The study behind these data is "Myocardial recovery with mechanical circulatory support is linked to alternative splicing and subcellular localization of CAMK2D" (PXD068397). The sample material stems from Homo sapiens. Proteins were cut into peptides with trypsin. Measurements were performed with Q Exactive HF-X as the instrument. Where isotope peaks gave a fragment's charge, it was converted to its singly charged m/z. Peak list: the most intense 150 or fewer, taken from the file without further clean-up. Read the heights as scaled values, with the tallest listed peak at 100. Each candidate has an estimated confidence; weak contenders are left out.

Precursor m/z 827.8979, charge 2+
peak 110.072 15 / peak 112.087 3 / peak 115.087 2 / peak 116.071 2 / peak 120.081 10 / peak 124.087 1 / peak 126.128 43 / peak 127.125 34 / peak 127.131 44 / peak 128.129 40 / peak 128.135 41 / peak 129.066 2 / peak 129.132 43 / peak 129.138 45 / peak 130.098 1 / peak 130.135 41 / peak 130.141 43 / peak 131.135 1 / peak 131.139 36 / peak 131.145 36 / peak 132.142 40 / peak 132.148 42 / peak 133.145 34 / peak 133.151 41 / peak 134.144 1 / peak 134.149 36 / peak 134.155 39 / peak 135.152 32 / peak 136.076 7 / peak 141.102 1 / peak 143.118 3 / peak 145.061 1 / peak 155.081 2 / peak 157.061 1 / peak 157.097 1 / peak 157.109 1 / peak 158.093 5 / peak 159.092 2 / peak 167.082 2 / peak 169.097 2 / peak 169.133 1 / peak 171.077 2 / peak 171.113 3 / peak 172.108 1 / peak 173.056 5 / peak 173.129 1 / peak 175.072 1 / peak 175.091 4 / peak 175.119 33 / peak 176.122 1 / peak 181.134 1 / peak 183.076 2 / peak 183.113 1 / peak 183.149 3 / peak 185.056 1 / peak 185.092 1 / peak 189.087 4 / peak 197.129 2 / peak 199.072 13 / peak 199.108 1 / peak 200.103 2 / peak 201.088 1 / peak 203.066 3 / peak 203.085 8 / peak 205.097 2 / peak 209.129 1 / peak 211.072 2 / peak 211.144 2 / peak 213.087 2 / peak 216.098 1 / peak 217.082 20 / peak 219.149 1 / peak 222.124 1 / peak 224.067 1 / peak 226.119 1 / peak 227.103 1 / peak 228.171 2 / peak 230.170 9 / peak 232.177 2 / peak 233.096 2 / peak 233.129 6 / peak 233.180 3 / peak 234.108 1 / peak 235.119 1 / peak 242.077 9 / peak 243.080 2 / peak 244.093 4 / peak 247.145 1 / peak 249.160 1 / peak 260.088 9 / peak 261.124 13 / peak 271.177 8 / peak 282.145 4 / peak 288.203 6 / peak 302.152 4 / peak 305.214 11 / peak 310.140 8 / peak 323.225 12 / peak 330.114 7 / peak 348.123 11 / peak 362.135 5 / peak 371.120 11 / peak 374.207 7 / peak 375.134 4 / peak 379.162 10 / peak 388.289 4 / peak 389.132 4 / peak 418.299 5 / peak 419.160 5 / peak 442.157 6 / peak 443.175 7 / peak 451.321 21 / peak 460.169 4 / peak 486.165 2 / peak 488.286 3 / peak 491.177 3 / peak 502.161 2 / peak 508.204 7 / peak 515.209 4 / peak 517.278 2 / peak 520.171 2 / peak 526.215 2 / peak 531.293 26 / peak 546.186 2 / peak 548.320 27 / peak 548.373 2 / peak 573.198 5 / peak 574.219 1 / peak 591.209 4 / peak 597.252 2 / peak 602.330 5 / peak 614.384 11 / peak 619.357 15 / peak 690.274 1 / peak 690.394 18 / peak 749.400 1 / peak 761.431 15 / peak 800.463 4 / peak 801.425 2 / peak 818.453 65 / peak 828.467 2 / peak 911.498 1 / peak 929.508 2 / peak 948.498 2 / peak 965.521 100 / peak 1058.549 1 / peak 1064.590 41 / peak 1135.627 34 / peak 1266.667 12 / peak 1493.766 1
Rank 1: GDSEMAVFGAAAPYLR - 99%
PTMs: none | Formula: C73H111N19O23S | Monoisotopic mass: 1653.7821 Da | Mass error: -0.5 ppm | Bond coverage: 13 of 15 | Source protein: Myosin-7 (MYH7, P12883) | Residues: 2-17 | Precursor neutral mass: 1653.781 Da | Stretches of unproven order: G1-D2, P13-Y14
Fragment annotation: 112.087: R-NH3 immonium, 120.081: F immonium, 126.128: reporter, 127.125: reporter, 127.131: reporter, 128.129: reporter, 128.135: reporter, 129.066: int. GA, 129.132: reporter, 129.138: reporter, 130.135: reporter, 130.141: reporter, 131.135: reporter, 131.139: reporter, 131.145: reporter, 132.142: reporter, 132.148: reporter, 133.145: reporter, 133.151: reporter, 134.144: reporter, 134.149: reporter, 134.155: reporter, 135.152: reporter, 136.076: Y immonium, 141.102: int. AP-CO, 143.118: int. AV-CO, 145.061: a2, 157.109: y1-H2O, 158.093: y1-NH3, 169.097: int. AP, 171.113: int. AV, 173.056: b2, 175.072: int. DS-CO, 175.091: int. MA-CO, 175.119: y1, 176.122: y1 isotope, 185.056: int. DS-H2O, 189.087: int. SE-CO, 199.072: int. SE-H2O, 200.103: int. GAA, 203.066: int. DS, 203.085: int. MA, 205.097: int. FG, 217.082: int. SE, 219.149: int. VF-CO, 233.129: int. PY-CO, 242.077: b3-H2O, 243.080: b3-H2O isotope, 247.145: int. VF, 260.088: b3, 261.124: int. PY, 271.177: y2-NH3, 288.203: y2, 302.152: int. MAV, 330.114: int. SEM-H2O, 348.123: int. SEM, 371.120: b4-H2O, 374.207: int. PYL, 389.132: b4, 419.160: int. SEMA, 502.161: b5-H2O, 520.171: b5, 531.293: y4-NH3, 548.320: y4, 573.198: b6-H2O, 591.209: b6, 602.330: y5-NH3, 619.357: y5, 690.274: b7, 690.394: y6, 761.431: y7, 801.425: y8-NH3, 818.453: y8, 948.498: y9-NH3, 965.521: y9, 1064.590: y10, 1135.627: y11, 1266.667: y12